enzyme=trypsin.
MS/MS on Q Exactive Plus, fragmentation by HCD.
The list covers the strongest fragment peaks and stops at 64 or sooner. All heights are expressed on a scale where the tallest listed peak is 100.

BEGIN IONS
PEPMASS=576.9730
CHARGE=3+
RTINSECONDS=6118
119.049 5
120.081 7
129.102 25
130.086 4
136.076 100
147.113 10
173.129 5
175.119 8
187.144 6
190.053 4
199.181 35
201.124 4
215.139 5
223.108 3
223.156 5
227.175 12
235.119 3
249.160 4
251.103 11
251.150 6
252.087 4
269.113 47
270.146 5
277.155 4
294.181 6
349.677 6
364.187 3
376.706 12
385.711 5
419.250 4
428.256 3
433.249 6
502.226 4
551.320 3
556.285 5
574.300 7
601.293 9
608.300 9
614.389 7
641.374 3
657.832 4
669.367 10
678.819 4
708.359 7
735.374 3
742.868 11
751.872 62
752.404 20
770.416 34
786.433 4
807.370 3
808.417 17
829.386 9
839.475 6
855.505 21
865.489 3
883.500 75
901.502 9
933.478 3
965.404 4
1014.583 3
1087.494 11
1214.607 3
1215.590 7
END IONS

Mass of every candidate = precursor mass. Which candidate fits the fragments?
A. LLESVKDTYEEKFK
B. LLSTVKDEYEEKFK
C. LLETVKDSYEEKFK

Option: B; peptide: LLSTVKDEYEEKFK. b and y ions matched in the spectrum: 6 for A, 11 for B and 6 for C.

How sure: 99%
Ions assigned:
* 147.113 = y1
* 294.181 = y2
* 551.320 = y4
* 1087.494 = y8
* 1215.590 = y9
* 608.300 = y9++
* 657.832 = y10++
* 708.359 = y11++
* 751.872 = y12++
* 808.417 = y13++
* 227.175 = b2
* 129.102 = y1-H2O
* 130.086 = y1-NH3
* 277.155 = y2-NH3
* 742.868 = y12-H2O++
* 199.181 = a2
* 173.129 = internal-LS-CO
* 201.124 = internal-LS
* 120.081 = F immonium
* 136.076 = Y immonium